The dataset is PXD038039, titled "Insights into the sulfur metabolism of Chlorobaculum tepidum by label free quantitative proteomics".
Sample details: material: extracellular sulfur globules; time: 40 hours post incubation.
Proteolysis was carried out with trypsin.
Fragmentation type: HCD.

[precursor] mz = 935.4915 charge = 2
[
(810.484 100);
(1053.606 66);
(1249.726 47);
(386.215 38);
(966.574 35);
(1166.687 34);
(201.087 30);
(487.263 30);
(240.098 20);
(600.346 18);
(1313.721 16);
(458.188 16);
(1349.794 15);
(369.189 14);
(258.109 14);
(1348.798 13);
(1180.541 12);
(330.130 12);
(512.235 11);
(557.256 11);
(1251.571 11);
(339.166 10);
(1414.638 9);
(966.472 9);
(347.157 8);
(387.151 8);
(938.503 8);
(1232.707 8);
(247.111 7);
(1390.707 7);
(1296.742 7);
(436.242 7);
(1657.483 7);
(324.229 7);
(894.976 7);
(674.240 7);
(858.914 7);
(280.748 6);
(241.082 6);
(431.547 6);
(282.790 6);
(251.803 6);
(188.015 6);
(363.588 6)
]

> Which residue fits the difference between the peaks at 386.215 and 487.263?
A gap of 101.048 fits threonine (T), residue mass 101.048.

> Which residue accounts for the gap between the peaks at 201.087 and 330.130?
The step is 129.043; glutamate (E) has residue mass 129.043 and matches it.

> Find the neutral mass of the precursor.
M = (m/z − 1.00728) × 2 = 1868.968 Da.

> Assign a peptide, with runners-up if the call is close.
AEEQVM[Oxidation]LSGVPILTPNR
Confidence: confident

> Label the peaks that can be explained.
* 201.087 = b2
* 240.098 = internal EQ-H2O
* 247.111 = internal VM[Oxidation]
* 258.109 = internal EQ
* 324.229 = internal PIL
* 330.130 = b3
* 369.189 = y3-NH3
* 386.215 = y3
* 387.151 = internal EEQ
* 458.188 = b4
* 487.263 = y4
* 557.256 = b5
* 600.346 = y5
* 810.484 = y7
* 966.574 = y9
* 1053.606 = y10
* 1166.687 = y11
* 1249.726 = y12-CH4SO
* 1313.721 = y12
* 1348.798 = y13-CH4SO
* 1349.794 = y13-CH4SO M+1

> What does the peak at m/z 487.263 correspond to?
m/z 487.263 is y4: the last 4 residues (TPNR), charge 1+.

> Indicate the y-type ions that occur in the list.
y3, y4, y5, y7, y9, y10, y11 and y12.

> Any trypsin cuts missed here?
No missed cleavages.